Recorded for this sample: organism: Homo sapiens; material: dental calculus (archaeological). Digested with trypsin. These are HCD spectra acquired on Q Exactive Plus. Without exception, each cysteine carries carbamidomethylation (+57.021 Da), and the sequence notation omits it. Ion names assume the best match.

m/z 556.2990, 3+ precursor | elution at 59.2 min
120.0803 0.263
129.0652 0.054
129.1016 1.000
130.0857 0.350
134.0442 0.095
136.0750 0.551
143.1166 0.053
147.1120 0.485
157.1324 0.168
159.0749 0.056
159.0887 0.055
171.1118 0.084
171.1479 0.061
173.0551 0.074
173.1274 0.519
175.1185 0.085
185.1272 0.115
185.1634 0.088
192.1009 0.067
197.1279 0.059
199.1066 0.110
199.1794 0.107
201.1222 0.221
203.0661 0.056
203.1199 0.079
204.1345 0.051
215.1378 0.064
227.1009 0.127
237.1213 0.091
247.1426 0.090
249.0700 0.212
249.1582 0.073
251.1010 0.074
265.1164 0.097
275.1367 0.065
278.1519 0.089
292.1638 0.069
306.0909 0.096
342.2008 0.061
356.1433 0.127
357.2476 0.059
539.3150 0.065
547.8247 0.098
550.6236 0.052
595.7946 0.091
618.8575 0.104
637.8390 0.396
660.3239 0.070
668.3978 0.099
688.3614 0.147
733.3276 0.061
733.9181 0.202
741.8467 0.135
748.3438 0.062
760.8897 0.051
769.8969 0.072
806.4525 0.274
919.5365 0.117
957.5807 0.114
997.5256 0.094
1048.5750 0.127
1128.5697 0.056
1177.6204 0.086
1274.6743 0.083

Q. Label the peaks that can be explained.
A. 147.1120 y_1 +K, 278.1519 y_2 +M, 806.4525 y_7, 919.5365 y_8 +I, 1048.5750 y_9 +E, 1177.6204 y_10 +Q[+0.9840], 1274.6743 y_11 +P, 637.8390 y_11^2, 688.3614 y_12^2 +T, 769.8969 y_13^2 +Y, 292.1638 b_2 +KY, 748.3438 b_6, 760.8897 b_13^2, 129.1016 y_1-H2O, 130.0857 y_1-NH3, 275.1367 b_2-NH3, 237.1213 b_4-NH3^2, 550.6236 p-NH3^3, 356.1433 internal PQ[+0.9840]E, 136.0750 Y immonium

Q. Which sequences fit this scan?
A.
* KYTPQ[+0.9840]EISARTLMK - very strong, 99%

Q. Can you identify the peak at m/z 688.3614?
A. Identity of m/z 688.3614: y_12^2 - the last 12 residues (TPQEISARTLMK), charge 2+.

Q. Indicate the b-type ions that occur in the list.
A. b2, b6 and b13.

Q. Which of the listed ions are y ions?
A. y1, y2, y7, y8, y9, y10, y11, y12 and y13.

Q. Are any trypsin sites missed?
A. n = 2; after K1 and R10.